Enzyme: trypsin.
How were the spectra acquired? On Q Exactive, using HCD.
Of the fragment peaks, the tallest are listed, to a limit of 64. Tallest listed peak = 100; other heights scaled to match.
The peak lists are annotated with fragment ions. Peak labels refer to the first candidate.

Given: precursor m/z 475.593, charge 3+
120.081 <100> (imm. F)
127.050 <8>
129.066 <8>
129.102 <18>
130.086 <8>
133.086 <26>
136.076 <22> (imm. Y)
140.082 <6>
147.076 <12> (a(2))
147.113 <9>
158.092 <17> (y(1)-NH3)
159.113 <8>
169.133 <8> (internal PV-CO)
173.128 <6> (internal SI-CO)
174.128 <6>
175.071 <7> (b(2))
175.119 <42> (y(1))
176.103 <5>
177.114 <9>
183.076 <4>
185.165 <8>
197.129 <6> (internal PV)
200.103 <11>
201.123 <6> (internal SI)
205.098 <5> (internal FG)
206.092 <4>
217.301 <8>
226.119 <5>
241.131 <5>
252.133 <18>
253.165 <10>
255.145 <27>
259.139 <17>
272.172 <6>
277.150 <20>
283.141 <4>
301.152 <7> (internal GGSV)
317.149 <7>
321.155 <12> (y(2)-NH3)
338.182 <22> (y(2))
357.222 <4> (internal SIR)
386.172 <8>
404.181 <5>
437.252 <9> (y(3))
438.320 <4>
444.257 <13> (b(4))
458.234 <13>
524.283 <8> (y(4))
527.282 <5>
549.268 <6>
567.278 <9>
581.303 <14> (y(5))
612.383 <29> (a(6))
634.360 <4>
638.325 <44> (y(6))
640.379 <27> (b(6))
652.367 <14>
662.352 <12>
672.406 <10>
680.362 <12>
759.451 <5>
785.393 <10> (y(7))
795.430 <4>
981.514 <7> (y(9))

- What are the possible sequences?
  1. SSIRPVFGGSVYR | 99%

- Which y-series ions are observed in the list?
  y1, y2, y3, y4, y5, y6, y7 and y9.

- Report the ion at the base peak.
  What appears at m/z 120.081 is imm. F, namely the immonium ion of phenylalanine.